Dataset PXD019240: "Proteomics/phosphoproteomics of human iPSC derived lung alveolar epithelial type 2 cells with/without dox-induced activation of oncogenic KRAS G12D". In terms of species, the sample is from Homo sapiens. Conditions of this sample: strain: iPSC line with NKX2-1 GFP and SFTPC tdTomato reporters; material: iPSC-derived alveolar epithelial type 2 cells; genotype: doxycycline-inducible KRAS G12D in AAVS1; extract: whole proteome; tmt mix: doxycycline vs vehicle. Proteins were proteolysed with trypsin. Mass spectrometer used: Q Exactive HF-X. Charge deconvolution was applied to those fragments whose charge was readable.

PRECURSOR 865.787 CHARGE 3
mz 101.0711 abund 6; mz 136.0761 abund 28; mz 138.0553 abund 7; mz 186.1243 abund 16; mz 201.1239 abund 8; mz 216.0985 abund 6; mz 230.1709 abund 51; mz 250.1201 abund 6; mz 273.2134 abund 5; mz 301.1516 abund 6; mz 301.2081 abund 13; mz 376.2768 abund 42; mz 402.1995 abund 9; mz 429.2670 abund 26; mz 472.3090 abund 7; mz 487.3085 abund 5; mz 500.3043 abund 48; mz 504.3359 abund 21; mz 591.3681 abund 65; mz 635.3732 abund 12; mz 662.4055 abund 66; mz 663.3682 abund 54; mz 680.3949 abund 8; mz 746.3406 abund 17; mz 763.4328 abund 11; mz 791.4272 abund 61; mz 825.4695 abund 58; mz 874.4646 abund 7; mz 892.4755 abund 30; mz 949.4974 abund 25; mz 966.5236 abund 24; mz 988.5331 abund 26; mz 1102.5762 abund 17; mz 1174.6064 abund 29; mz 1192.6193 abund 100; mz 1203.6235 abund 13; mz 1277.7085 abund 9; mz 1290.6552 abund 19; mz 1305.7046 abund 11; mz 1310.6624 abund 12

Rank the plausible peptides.
AQAYQTGK(tmt)DISTNYYASQK(tmt), probability 99%

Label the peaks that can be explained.
Q immonium at 101.0711 | Y immonium at 136.0761 | int. IS at 201.1239 | int. TN at 216.0985 | intact tag at 230.1709 | y_1 at 376.2768 | y_2-NH3 at 487.3085 | y_2 at 504.3359 | y_3 at 591.3681 | y_4 at 662.4055 | y_5 at 825.4695 | y_6 at 988.5331 | y_7 at 1102.5762 | b_9-H2O at 1174.6064 | b_9 at 1192.6193 | y_8 at 1203.6235 | a_10 at 1277.7085 | y_9 at 1290.6552 | b_10 at 1305.7046